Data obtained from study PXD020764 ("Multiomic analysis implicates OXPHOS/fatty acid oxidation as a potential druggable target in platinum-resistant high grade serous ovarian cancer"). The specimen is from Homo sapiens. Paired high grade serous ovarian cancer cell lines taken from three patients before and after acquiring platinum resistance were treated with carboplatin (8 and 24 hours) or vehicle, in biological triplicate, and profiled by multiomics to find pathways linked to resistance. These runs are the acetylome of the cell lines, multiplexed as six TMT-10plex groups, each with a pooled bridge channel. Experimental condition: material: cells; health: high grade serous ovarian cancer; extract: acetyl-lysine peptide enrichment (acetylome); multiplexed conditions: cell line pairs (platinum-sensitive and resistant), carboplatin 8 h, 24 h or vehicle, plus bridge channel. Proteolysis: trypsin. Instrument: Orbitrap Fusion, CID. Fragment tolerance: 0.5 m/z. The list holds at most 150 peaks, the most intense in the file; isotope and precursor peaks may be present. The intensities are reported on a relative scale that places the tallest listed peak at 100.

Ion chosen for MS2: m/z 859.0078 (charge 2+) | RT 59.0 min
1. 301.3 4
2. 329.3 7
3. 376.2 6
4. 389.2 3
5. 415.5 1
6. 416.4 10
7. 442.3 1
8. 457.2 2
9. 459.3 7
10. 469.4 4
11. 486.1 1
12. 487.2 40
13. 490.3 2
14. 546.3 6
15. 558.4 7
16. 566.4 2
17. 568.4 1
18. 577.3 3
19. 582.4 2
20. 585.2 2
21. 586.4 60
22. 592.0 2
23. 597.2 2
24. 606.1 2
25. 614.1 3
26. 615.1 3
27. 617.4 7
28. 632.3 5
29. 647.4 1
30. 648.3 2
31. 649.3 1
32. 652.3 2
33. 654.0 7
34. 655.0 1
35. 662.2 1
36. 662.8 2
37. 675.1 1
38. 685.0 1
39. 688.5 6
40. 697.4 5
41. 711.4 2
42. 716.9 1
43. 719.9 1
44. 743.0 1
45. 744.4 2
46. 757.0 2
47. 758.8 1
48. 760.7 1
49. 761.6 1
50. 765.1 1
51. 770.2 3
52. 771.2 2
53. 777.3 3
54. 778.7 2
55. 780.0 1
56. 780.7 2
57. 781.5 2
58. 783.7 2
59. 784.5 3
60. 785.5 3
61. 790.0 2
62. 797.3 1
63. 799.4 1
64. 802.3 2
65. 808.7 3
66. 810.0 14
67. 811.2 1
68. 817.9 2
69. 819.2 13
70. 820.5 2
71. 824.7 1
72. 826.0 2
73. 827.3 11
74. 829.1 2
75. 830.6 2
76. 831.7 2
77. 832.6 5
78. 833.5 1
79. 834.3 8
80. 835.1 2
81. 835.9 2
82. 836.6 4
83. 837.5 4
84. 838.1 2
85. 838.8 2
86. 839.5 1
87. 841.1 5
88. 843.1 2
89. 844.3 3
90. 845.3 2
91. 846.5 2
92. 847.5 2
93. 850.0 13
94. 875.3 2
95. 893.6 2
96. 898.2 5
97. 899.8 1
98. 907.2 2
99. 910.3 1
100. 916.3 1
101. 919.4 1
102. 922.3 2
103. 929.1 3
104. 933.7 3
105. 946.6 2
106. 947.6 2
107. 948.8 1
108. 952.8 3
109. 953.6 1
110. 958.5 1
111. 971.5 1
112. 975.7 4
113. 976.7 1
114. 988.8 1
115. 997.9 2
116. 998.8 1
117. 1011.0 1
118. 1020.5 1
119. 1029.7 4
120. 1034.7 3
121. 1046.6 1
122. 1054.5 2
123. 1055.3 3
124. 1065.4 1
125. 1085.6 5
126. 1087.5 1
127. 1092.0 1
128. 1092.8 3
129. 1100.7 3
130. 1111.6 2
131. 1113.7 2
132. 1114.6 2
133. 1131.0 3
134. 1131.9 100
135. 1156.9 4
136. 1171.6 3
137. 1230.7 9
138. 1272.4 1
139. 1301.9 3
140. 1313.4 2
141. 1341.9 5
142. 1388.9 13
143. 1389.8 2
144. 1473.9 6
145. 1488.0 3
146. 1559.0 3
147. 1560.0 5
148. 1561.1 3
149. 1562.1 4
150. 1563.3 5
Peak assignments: 301.3 a1; 329.3 b1; 376.2 y1; 416.4 b2; 459.3 a3; 469.4 b3-H2O; 487.2 b3; 546.3 y2; 558.4 a4; 586.4 b4; 617.4 y3; 688.5 y4; 784.5 b6; 850.0 parent-H2O(2+); 933.7 y6; 1029.7 b8; 1034.7 y7; 1100.7 b9; 1113.7 y8-H2O; 1114.6 y8-NH3; 1131.9 y8; 1171.6 b10; 1230.7 y9; 1301.9 y10; 1341.9 b11; 1388.9 y11; 1389.8 y11 isotope
Best candidate: (tmt)-VSAVPTNMAAK(ac)K(tmt)
Estimated confidence: 0.99
PTMs: a TMT 6/10/11-plex tag on the N-terminus, acetylation on K11 and a TMT 6/10/11-plex tag on K12 | Explained intensity: 52% | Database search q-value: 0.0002 | Protein's organism: Homo sapiens